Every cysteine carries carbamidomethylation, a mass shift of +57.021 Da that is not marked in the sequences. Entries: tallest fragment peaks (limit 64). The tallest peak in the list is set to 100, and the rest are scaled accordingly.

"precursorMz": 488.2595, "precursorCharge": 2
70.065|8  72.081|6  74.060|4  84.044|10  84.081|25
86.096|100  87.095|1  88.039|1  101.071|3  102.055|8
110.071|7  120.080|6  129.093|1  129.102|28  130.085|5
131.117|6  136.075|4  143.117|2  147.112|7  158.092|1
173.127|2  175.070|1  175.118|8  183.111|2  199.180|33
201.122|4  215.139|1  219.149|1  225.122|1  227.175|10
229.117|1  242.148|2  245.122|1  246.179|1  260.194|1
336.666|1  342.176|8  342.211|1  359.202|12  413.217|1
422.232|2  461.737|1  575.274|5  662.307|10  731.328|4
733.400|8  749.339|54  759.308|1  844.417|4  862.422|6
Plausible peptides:
* LLSSSEPSR [almost certain]
Modifications: none | Calculated mass: 974.5033 Da | Precursor error: +1.2 ppm | Order not fixed by the main ion series: S5-E6, P7-S8
Peak assignments: imm(L/I) (86.096), y7 (749.339), a2 (199.180), y3 (359.202), imm(E-H2O) (84.044), y6 (662.307), b2 (227.175), imm(E) (102.055), imm(P) (70.065), y1 (175.118), y3-NH3 (342.176), y8 (862.422), y5 (575.274), int. LS (201.122), y7-H2O (731.328), y8-H2O (844.417), int. LS-H2O (183.111), int. LS-CO (173.127), y2-NH3 (245.122), y1-NH3 (158.092), int. SS (175.070)

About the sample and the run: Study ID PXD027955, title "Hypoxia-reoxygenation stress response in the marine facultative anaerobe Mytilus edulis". The origin of the sample is Mytilus edulis. Conditions of this sample: material: digestive gland mitochondria; extract: phosphoprotein enrichment; treatment: normoxic control. Cleaved with trypsin. Data were collected on Q Exactive.